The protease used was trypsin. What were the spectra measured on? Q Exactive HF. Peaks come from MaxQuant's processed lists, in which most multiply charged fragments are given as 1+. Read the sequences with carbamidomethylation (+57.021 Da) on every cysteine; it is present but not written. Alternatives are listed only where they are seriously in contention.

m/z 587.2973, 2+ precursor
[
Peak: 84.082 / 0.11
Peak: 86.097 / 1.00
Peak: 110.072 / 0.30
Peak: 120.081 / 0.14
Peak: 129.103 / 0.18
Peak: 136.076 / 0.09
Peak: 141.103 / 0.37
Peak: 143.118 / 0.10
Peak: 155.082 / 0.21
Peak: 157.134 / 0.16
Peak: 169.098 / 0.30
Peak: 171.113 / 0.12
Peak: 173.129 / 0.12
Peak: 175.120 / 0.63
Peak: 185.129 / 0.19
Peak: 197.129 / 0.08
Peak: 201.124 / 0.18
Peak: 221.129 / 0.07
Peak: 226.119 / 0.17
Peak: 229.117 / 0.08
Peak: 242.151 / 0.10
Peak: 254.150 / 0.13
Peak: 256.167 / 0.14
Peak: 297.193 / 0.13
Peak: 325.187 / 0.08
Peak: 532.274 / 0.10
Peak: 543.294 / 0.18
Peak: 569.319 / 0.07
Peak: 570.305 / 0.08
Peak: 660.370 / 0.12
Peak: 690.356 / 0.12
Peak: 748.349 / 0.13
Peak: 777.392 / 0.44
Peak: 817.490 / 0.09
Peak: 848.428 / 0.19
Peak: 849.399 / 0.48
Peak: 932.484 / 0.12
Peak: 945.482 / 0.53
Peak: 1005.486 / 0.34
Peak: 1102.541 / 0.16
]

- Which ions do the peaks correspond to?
  y1 at 175.120 | y5 at 690.356 | y6 at 777.392 | y7 at 848.428 | y8 at 945.482 | b2 at 229.117 | a2 at 201.124 | imm L/I at 86.097

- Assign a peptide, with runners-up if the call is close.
  LDPASWETVR
Reliability: 99%
Lower-ranked matches: none

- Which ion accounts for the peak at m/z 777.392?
  m/z 777.392 = y6; the last 6 residues (SWETVR), charge 1+.

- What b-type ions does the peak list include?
  b2.

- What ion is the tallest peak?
  Ion: imm L/I. m/z: 86.097. Corresponds to the immonium ion of leucine or isoleucine.

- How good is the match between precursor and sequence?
  The calculated m/z comes out at 587.2986, for an error of -2.2 ppm.